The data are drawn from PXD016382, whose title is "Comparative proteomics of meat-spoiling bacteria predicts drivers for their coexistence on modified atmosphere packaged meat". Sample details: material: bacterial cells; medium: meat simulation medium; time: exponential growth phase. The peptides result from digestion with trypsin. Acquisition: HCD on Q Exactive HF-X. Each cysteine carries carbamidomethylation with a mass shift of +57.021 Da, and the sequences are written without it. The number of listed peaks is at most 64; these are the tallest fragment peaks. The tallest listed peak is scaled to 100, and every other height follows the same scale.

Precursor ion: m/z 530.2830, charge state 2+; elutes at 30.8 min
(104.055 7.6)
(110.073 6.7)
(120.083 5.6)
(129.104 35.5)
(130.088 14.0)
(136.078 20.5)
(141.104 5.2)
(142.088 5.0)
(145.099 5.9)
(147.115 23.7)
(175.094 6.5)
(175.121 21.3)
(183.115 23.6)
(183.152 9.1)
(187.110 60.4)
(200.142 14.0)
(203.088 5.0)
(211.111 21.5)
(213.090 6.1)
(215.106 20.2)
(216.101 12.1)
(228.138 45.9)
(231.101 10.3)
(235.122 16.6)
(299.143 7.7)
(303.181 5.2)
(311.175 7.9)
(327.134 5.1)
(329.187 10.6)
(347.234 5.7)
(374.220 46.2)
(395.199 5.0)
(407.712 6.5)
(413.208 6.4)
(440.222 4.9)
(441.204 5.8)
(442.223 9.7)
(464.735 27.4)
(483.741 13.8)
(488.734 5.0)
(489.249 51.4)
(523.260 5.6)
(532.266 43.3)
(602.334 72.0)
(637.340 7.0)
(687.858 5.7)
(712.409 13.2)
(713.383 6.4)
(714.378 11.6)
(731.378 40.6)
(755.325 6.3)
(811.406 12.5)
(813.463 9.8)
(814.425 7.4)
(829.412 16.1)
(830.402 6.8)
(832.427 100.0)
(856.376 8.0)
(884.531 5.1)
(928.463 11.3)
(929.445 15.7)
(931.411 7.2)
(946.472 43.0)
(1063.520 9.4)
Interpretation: INTEIDAQR, 99%
Modified residues: none
Calculated mass: 1058.5356 Da
Matched intensity: 53%
Backbone bonds with an ion: 8 of 8
Taxon: Brochothrix thermosphacta
Residues whose order the peaks leave open: none
Identified fragments: y1+ (175.121) | a2+ (200.142) | b2-NH3+ (211.111) | internal-TE-H2O (213.090) | internal-NT (216.101) | b2+ (228.138) | internal-TE (231.101) | y2+ (303.181) | b3-H2O+ (311.175) | b3+ (329.187) | y3+ (374.220) | y7-H2O++ (407.712) | b4-H2O+ (440.222) | b4-NH3+ (441.204) | y8-H2O++ (464.735) | y4+ (489.249) | y5+ (602.334) | y6+ (731.378) | y7+ (832.427) | y8-H2O+ (928.463) | y8-NH3+ (929.445) | y8+ (946.472)